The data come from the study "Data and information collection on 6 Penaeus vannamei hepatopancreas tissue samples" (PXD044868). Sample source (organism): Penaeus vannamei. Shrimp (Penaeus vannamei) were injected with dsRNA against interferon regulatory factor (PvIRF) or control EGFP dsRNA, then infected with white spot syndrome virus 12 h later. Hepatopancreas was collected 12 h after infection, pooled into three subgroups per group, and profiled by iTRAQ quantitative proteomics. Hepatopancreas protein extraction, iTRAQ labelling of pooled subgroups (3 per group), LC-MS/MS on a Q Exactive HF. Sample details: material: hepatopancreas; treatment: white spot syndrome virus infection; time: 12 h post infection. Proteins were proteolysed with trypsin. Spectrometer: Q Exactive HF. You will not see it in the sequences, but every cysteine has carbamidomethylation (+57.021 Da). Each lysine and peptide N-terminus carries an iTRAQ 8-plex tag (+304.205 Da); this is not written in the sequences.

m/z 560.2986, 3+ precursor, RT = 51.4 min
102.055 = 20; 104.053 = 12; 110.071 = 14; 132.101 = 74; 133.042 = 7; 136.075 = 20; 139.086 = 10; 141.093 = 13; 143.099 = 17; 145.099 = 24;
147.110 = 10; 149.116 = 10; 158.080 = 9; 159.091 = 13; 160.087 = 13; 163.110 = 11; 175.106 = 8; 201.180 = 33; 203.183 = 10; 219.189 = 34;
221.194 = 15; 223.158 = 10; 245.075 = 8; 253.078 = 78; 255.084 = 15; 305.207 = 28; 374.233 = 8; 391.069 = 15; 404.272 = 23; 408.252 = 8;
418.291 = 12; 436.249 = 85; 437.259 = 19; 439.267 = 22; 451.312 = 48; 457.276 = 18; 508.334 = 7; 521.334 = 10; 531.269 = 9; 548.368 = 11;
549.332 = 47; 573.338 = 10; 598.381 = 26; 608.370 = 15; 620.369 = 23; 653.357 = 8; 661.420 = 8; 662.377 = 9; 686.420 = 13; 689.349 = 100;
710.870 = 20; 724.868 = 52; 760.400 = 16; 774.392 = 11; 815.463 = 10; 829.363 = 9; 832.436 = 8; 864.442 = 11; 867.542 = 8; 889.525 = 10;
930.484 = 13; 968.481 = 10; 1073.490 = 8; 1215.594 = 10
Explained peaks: 132.101: y(1), 573.338: y(5), 686.420: y(6), 815.463: y(7), 930.484: y(8), 436.249: b(1), 549.332: b(2), 620.369: b(3), 864.442: b(5), 689.349: b(9)^2, 724.868: b(10)^2, 774.392: b(11)^2, 408.252: a(1), 521.334: a(2), 102.055: Imm-E, 104.053: Imm-M
Match: MLAEDELRDAVL - 90%
Modified residues: only the fixed ones | Formula: C65[13C]7H123N18[15N]O24S | Calculated mass: 1677.8914 Da | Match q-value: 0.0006 | Protein: small monomeric GTPase (C7M84_010492, A0A3R7MW78) | Protein's organism: Penaeus vannamei | Neutral mass: 1677.874 Da | Cleavage: one end was not made by the enzyme | Stretches of unproven order: R8-D9